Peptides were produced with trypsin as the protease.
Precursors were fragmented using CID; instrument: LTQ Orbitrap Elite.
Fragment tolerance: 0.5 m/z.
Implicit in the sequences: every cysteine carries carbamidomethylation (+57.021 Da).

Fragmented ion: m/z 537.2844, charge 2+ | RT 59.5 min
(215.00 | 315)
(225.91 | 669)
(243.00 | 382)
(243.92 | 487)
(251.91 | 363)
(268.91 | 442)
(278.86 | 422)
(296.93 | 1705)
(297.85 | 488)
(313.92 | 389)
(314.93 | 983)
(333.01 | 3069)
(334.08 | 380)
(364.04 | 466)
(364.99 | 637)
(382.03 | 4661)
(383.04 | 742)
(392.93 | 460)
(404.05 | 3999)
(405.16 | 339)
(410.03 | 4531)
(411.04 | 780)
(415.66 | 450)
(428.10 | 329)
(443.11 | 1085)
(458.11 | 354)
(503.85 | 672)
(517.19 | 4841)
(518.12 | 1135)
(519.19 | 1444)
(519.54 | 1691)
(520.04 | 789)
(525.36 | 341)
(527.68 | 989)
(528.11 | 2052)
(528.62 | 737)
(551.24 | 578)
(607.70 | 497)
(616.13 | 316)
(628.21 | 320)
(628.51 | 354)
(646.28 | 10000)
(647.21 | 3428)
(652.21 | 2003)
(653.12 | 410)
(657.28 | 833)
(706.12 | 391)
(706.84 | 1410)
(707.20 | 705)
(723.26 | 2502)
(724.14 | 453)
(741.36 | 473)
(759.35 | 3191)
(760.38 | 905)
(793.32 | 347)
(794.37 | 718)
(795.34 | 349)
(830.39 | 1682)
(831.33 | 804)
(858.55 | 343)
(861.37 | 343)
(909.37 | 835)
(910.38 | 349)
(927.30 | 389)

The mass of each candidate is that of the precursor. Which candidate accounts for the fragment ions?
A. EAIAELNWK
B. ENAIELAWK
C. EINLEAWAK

(B)
Matched b and y ions per candidate: 5 for A, 12 for B and 4 for C.

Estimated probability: 99%
Matched peaks: 646.28 -> y_5+ | 517.19 -> y_4+ | 410.03 -> b_4-H2O+ | 404.05 -> y_3+ | 647.21 -> y_5+ 13C | 759.35 -> y_6+ | 333.01 -> y_2+ | 723.26 -> b_7-H2O+ | 528.11 -> prec-H2O++ | 652.21 -> b_6-H2O+ | 296.93 -> b_3-H2O+ | 830.39 -> y_7+ | 518.12 -> y_4+ 13C | 314.93 -> b_3+ | 760.38 -> y_6+ 13C | 909.37 -> b_8-H2O+ | 831.33 -> y_7+ 13C | 225.91 -> b_2-H2O+ | 243.92 -> b_2+ | 415.66 -> y_7++ | 927.30 -> b_8+ | 405.16 -> y_3+ 13C | 428.10 -> b_4+ | 628.21 -> y_5-H2O+